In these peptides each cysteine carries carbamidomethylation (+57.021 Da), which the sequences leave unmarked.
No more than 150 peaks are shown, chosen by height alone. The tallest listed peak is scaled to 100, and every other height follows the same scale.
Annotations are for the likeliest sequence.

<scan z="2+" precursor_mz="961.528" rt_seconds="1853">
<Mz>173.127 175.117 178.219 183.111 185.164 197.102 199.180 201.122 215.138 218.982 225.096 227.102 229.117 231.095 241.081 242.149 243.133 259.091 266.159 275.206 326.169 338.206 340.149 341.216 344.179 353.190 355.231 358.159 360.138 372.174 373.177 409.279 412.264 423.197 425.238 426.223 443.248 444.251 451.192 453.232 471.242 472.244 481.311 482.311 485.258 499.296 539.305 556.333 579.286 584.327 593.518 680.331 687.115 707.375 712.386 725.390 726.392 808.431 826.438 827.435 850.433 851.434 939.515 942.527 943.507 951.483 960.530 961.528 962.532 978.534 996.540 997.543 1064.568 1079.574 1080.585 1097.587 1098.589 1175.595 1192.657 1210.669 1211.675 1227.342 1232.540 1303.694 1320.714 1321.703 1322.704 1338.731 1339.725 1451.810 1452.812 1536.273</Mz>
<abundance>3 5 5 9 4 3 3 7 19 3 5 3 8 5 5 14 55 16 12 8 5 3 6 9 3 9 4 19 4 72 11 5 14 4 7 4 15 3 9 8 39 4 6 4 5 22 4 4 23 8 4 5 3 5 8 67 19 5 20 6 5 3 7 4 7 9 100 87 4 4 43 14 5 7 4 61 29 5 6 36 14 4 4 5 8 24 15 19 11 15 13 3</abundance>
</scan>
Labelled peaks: 197.102 = int. SH-CO; 201.122 = int. EV-CO; 215.138 = a2; 225.096 = int. SH; 227.102 = int. PE; 229.117 = int. EV; 231.095 = int. EE-CO; 241.081 = int. EE-H2O; 242.149 = int. IQ; 243.133 = b2; 259.091 = int. EE; 266.159 = int. HK; 275.206 = y2; 340.149 = int. EEV-H2O; 341.216 = int. VIQ; 344.179 = a3; 353.190 = int. SHK; 355.231 = int. IQL; 358.159 = int. EEV; 372.174 = b3; 373.177 = b3 M+1; 412.264 = y3; 443.248 = a4; 444.251 = a4 M+1; 451.192 = int. PESH; 453.232 = b4-H2O; 471.242 = b4; 472.244 = b4 M+1; 499.296 = y4; 556.333 = a5; 579.286 = int. PESHK; 584.327 = b5; 707.375 = y6-H2O; 712.386 = b6; 725.390 = y6; 726.392 = y6 M+1; 826.438 = y7; 827.435 = y7 M+1; 939.515 = y8; 961.528 = p 2+; 978.534 = y9-H2O; 996.540 = y9; 997.543 = y9 M+1; 1079.574 = y10-H2O; 1080.585 = y10-H2O M+1; 1097.587 = y10; 1098.589 = y10 M+1; 1192.657 = y11-H2O; 1210.669 = y11; 1211.675 = y11 M+1; 1320.714 = y12-H2O; 1321.703 = y12-NH3; 1322.704 = y12-NH3 M+1; 1338.731 = y12; 1339.725 = y12 M+1; 1451.810 = y13; 1452.812 = y13 M+1
Proposed sequence: IEEVIQLTGLTPESHKK
Estimated confidence: 99%
Mods: none
Monoisotopic mass: 1921.0520 Da
Bond coverage: 13 of 16
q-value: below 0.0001
Organism: Flavobacterium johnsoniae

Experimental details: The sample under study is from Flavobacterium johnsoniae UW101. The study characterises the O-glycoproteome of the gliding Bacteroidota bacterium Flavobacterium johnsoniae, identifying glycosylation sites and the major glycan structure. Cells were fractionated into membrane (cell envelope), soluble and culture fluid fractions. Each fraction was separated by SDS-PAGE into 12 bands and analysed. Enzymatic digestion was performed using trypsin. Analysis was carried out on Orbitrap Fusion Lumos.